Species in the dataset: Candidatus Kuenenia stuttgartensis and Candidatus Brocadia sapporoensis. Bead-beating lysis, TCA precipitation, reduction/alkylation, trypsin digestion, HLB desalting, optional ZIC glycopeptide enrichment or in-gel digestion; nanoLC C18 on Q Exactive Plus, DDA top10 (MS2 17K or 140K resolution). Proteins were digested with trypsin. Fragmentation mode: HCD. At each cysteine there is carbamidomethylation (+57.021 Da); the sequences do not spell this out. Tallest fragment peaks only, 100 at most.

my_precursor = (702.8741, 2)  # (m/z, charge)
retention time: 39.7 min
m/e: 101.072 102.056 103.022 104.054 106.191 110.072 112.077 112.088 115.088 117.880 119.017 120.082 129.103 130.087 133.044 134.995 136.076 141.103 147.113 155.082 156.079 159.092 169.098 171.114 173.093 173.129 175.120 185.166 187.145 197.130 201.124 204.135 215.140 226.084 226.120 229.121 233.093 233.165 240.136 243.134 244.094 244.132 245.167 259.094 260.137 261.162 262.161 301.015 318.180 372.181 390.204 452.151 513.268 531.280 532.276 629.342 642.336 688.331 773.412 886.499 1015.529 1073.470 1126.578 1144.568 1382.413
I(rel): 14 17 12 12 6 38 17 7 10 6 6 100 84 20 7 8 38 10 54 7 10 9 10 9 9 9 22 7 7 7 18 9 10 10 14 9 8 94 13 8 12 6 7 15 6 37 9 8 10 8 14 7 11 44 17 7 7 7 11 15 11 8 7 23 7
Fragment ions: y1 +K 147.113, y5 531.280, y7 +NK 773.412, y8 +L 886.499, y9 +E 1015.529, y10 +E 1144.568, y11(2+) +L 629.342, b2 +FL 261.162, b3 +E 390.204, y1-H2O 129.103, y1-NH3 130.087, y5-H2O 513.268, y6-NH3 642.336, y10-H2O 1126.578, a2 233.165, internal-LE-CO 215.140, internal-LE 243.134, internal-EE 259.094, internal-LEE 372.181, E immonium 102.056, F immonium 120.082
Rank 1: FLEELNKPTGEK
Match probability: 99%
Modifications: none
Elemental formula: C63H101N15O21
Calculated mass: 1403.7296 Da
Mass error: +2.8 ppm
Intensity explained: 55%
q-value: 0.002
Protein match: ATP-dependent zinc metalloprotease FtsH (ftsH, Q1PZ31)
Protein positions: 603-614
Protein's organism: Kuenenia stuttgartiensis
Order taken from the database: N6-K7, P8-E11